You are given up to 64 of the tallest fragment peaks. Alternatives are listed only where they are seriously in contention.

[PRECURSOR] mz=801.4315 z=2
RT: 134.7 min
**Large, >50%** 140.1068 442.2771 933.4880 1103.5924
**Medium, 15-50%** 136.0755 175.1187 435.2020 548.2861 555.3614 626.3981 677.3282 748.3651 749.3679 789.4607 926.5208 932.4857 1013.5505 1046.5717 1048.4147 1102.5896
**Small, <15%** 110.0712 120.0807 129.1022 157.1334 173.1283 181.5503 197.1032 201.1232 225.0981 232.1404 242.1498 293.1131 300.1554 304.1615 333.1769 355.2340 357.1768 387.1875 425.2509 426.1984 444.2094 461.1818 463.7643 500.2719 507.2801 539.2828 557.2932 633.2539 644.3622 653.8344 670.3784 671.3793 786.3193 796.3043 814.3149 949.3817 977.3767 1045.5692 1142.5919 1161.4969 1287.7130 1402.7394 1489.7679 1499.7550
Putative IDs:
* LSDK(+56.03)GLK(+56.03)AELMER (0.90)
Modified residues: propionylation on K4 and propionylation on K7
Monoisotopic mass: 1600.8494 Da
Error: -0.6 ppm
Cleavages seen: 10 of 12
Protein match: Heterogeneous nuclear ribonucleoprotein U (HNRNPU, Q00839)
Protein positions: 25-37
Organism: Homo sapiens
Fragment ions:
- y(1), 175.1187
- y(2), 304.1615
- y(3), 435.2020
- y(4), 548.2861
- y(5), 677.3282
- y(6), 748.3651
- y(7), 932.4857
- y(8), 1045.5692
- y(9), 1102.5896
- b(2), 201.1232
- b(4), 500.2719
- b(5), 557.2932
- b(6), 670.3784
- b(5)-18, 539.2828
- a(2), 173.1283
- internal K(+56.03)GL, 355.2340
- internal DK(+56.03)G, 357.1768
- internal SDK(+56.03), 387.1875
- internal SDK(+56.03)G, 444.2094

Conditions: Species in the dataset: Escherichia coli and Homo sapiens. The protein sample was treated with trypsin for digestion. Acquisition details: instrument Orbitrap Eclipse, fragmentation HCD.